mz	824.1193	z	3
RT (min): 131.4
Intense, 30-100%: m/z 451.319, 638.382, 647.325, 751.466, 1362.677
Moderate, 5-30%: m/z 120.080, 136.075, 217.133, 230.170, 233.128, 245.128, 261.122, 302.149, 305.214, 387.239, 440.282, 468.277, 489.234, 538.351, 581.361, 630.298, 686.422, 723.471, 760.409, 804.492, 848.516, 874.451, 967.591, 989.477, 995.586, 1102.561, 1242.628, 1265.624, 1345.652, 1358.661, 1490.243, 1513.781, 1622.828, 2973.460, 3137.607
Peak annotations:
y5+: 647.33
y6+ +L: 760.41
y7+ +N: 874.45
y8+ +D: 989.48
y9+ +L: 1102.56
y10+ +Y: 1265.62
y11+ +P: 1362.68
y13+ +FI: 1622.83
b1+ +[TMTpro]-Y: 468.28
b2+ +I: 581.36
b3+ +G: 638.38
b4+ +L: 751.47
b5+ +P: 848.52
b6+ +F: 995.59
y5-NH3+: 630.30
y11-NH3+: 1345.65
a1+: 440.28
a4+: 723.47
a6+: 967.59
int. PF-CO: 217.13
int. PY-CO: 233.13
int. PF: 245.13
int. PY: 261.12
int. PYLD: 489.23
Imm-F: 120.08
Imm-Y: 136.08
whole tag: 305.21
Rank 1: [TMTpro]-YIGLPFIPYLDNLPNFNR (very strong, 99%)
Matched intensity: 75%
Cleavages seen: 13 of 17
Taxon: Mus musculus
Termini: one end was not made by the enzyme

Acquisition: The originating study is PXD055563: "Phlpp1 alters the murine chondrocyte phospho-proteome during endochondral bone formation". Biological source: Mus musculus. Experimental condition: material: chondrocytes; extract: total protein (unenriched); fraction: 02. Proteolytic enzyme: trypsin. Mass spectrometer used: Orbitrap Fusion Lumos.